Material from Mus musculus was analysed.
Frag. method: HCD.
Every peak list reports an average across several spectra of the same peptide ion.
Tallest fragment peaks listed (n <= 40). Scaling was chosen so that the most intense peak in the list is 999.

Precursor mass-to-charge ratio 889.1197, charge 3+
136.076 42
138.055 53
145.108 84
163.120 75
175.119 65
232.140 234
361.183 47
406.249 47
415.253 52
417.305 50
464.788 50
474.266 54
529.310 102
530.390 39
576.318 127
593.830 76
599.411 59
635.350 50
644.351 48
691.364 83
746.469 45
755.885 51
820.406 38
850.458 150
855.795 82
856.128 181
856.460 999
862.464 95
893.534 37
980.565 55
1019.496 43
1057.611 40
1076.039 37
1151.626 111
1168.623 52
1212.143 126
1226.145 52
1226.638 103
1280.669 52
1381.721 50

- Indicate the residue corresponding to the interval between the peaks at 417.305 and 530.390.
  Measured gap 113.085 versus residue mass 113.084: a match to leucine or isoleucine (L/I).

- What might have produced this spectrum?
  * [+144.1021]-K[+144.1021]LS[+79.9663]ETVEETEGNSFK[+144.1021]LEGR (prob. 0.85)
* [+144.1021]-K[+144.1021]LSET[+79.9663]VEETEGNSFK[+144.1021]LEGR (prob. 0.15)

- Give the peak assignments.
  whole tag 145.108
y1 175.119
y2 232.140
y3 361.183
b5-H3PO4++ 415.253
b1 417.305
b6-H3PO4++ 464.788
y4 474.266
b7-H3PO4++ 529.310
b2 530.390
y9++ 576.318
b8-H3PO4++ 593.830
b3-H3PO4 599.411
b9-H3PO4++ 644.351
y11++ 691.364
y5 746.469
y12++ 755.885
y13++ 820.406
precursor-H3PO4+++ 856.460
y6 893.534
y7 980.565
y17-H3PO4++ 1019.496
b7-H3PO4 1057.611
y18-H3PO4++ 1076.039
y9 1151.626
b17-H3PO4++ 1168.623
y10 1280.669
y11 1381.721

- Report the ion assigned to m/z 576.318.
  At m/z 576.318 the ion is y9++, which denotes the last 9 residues (GNSFKLEGR), charge 2+.